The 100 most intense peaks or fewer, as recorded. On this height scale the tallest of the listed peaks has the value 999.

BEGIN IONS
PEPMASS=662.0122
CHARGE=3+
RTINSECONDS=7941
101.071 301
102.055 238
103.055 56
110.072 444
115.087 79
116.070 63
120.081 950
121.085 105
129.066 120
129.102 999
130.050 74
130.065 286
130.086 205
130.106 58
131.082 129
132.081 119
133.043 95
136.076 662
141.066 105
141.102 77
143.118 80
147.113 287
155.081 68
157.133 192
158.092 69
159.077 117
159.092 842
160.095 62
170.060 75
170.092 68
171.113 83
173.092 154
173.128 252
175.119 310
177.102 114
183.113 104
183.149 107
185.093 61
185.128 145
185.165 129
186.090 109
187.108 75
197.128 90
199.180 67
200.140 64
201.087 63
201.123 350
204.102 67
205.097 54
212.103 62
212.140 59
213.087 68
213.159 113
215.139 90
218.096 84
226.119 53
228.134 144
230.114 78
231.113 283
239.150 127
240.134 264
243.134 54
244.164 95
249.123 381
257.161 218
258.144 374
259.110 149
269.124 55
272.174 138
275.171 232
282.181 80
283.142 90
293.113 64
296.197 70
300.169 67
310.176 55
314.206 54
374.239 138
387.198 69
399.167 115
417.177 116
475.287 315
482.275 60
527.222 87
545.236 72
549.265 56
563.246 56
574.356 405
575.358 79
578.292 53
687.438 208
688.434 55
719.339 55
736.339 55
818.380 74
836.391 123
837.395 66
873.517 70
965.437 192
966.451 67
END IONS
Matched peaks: 147.113 is y1 +K, 275.171 is y2 +Q, 374.239 is y3 +V, 475.287 is y4 +T, 574.356 is y5 +V, 687.438 is y6 +I, 873.517 is y7 +W, 563.246 is b5, 129.102 is y1-H2O, 130.086 is y1-NH3, 257.161 is y2-H2O, 258.144 is y2-NH3, 259.110 is b2-H2O, 417.177 is b4-H2O, 545.236 is b5-H2O, 836.391 is b7-H2O, 965.437 is b8-H2O, 102.055 is a1, 249.123 is a2, 296.197 is internal-IVT-H2O, 314.206 is internal-IVT, 549.265 is internal-QKYE, 101.071 is immonium Q, 120.081 is immonium F, 136.076 is immonium Y, 159.092 is immonium W, 121.085 is immonium F isotope, 160.095 is immonium W isotope, 575.358 is y5 isotope, 837.395 is b7-H2O isotope
Peptide call: EFGTQKYEQWIVTVQK
P(correct): 0.99
Alternatives: none
Modified residues: none | Theoretical neutral mass: 1983.0102 Da | Precursor mass error: +2.3 ppm | Bonds covered: 8 of 15 | Protein match: Antiviral innate immune response receptor RIG-I (RIGI, O95786) | Measured neutral mass: 1983.015 Da | Stretches of unproven order: E1-Q5, K6-Q9

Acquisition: Organism: Homo sapiens. Sample details: material: primary fibroblasts; treatment: untreated control; extract: cytoplasmic fraction; method: LC-MS/MS data-dependent, Q Exactive, label-free. Cleaved with trypsin. Fragmented using HCD.